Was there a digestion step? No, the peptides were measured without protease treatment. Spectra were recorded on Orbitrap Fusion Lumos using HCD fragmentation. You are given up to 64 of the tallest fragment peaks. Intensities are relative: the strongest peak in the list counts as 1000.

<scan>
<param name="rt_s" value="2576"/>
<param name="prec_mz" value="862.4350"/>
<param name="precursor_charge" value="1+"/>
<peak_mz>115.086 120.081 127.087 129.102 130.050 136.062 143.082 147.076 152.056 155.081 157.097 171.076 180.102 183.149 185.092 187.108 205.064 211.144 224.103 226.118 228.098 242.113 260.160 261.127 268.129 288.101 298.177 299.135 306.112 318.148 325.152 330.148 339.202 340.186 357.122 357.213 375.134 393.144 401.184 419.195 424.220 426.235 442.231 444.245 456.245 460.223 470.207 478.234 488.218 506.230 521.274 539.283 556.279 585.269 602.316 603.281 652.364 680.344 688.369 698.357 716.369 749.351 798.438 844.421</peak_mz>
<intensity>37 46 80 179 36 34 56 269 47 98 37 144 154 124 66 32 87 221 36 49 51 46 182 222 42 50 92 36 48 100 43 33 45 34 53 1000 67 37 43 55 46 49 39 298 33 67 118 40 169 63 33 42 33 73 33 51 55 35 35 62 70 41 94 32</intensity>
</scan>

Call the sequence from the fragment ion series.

The precursor has m/z 862.4350 and charge 1+, which gives a neutral mass of 861.428 Da.

Reading from the C-terminal end, the y series starts at water plus a proton (19.018):
y1 147.076: +128.058 = Q
y2 260.160: +113.084 = L/I
y3 357.213: +97.053 = P
y4 444.245: +87.032 = S
y6 602.316: +158.071 = a gap that could be A + S, or G + T
y7 749.351: +147.035 = M(+15.99)
End of the y ladder to MH+: 113.08 = L/I

b series read N-terminus first; origin at a proton (1.007):
b2 261.127: +260.120 = a gap that could be L/I + M(+15.99), or P + Y
b3 318.148: +57.021 = G
b4 419.195: +101.047 = T
b5 506.230: +87.035 = S
b6 603.281: +97.051 = P
b7 716.369: +113.088 = L/I
Mass difference, last b ion to MH+ minus H2O: 128.06 = Q

The sequence assigned to this spectrum is IM(ox)GTSPLQ, and its computed mass is 861.427 Da. The masses do not tell L from I, so that choice is not read from the ladders.

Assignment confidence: 0.99
Peak identities:
mz,ion
147.076,y1
157.097,int(SP-CO)
183.149,int(PL-CO)
185.092,int(SP)
205.064,int(M(ox)G)
211.144,int(PL)
260.160,y2
261.127,b2
288.101,int(M(ox)GT-H2O)
298.177,int(SPL)
306.112,int(M(ox)GT)
318.148,b3
339.202,y3-H2O
357.213,y3
393.144,int(M(ox)GTS)
401.184,b4-H2O
419.195,b4
426.235,y4-H2O
442.231,b5-CH4SO
444.245,y4
478.234,a5
488.218,b5-H2O
506.230,b5
539.283,b6-CH4SO
585.269,b6-H2O
602.316,y6
603.281,b6
652.364,b7-CH4SO
688.369,a7
698.357,b7-H2O
716.369,b7
749.351,y7
798.438,prec-CH4SO
844.421,prec-H2O